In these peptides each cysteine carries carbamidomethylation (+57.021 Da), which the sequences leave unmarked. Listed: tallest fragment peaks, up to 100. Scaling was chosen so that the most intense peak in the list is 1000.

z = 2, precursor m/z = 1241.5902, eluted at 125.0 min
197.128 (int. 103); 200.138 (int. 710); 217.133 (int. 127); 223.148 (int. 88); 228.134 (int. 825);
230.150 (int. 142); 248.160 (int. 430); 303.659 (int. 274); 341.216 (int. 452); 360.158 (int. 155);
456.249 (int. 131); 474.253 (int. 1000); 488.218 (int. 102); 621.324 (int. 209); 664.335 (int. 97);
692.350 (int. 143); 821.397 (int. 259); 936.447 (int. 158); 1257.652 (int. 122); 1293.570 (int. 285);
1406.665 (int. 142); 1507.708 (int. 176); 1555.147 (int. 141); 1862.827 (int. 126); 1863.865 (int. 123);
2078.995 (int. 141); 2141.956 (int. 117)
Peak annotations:
200.14,a(2)
228.13,b(2)
230.15,y(2)-H2O
248.16,y(2)
341.22,b(3)
456.25,y(4)-H2O
474.25,y(4)
621.32,y(5)
692.35,y(6)
821.40,y(7)
1293.57,y(11)
1406.67,y(12)
1507.71,y(13)
2141.96,y(18)
Peptide call: NLIPFDQM[Oxidation]TIEDLN[Deamidated]EAFPETK (confidence 95%)
Formula: C110H168N24O39S
Precursor mass error: +1.5 ppm
Matched intensity: 74%
Bonds covered: 10 of 20
Species: Homo sapiens
Observed mass: 2481.166 Da

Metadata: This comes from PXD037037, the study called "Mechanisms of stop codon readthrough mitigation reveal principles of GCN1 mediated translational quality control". Species listed for the study: Caenorhabditis elegans and Homo sapiens. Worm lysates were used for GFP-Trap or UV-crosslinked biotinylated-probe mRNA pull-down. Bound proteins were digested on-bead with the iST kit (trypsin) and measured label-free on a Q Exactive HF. The digestion used trypsin. MS instrument: Q Exactive HF | fragmentation: HCD.